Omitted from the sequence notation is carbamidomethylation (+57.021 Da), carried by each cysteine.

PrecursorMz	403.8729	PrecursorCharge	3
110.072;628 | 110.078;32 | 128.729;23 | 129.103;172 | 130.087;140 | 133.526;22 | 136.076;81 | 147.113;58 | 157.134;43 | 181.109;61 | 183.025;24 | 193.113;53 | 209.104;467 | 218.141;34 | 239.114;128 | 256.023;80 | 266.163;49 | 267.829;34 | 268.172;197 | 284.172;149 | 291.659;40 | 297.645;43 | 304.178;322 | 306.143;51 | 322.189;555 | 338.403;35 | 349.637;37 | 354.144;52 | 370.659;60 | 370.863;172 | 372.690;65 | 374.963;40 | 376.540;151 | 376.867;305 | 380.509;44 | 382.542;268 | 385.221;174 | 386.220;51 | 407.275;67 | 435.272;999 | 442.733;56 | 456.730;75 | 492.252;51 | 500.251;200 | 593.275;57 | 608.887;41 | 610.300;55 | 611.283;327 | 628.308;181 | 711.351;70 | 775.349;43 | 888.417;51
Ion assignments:
| m/z | ion |
|---|---|
| 147.113 | y1 +K |
| 284.172 | y2 +H |
| 385.221 | y3 +T |
| 193.113 | y3++ |
| 500.251 | y4 +D |
| 628.308 | y5 +Q |
| 775.349 | y6 +M[Oxidation] |
| 888.417 | y7 +L |
| 209.104 | b2 +HA |
| 322.189 | b3 +L |
| 435.272 | b4 +L |
| 218.141 | b4++ |
| 291.659 | b5++ +M[Oxidation] |
| 129.103 | y1-H2O |
| 130.087 | y1-NH3 |
| 266.163 | y2-H2O |
| 610.300 | y5-H2O |
| 611.283 | y5-NH3 |
| 306.143 | y5-NH3++ |
| 492.252 | y8-H2O++ |
| 304.178 | b3-H2O |
| 181.109 | a2 |
| 407.275 | a4 |
| 382.542 | parent-CH4SO+++ |
| 239.114 | internal TH |
| 354.144 | internal DTH |
| 110.072 | imm. H |
Call: HALLM[Oxidation]QDTHK, 0.99
Molecular formula: C51H84N16O16S; Mass error: -0.3 ppm; Share of listed intensity explained: 74%; Protein: Bifunctional 3'-phosphoadenosine 5'-phosphosulfate synthase 1 (PAPSS1, O43252); Position in protein: 428-437; Neutral mass: 1208.597 Da; Order taken from the database: H1-A2

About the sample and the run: The sample analysed here came from Homo sapiens. Fragmentation by HCD.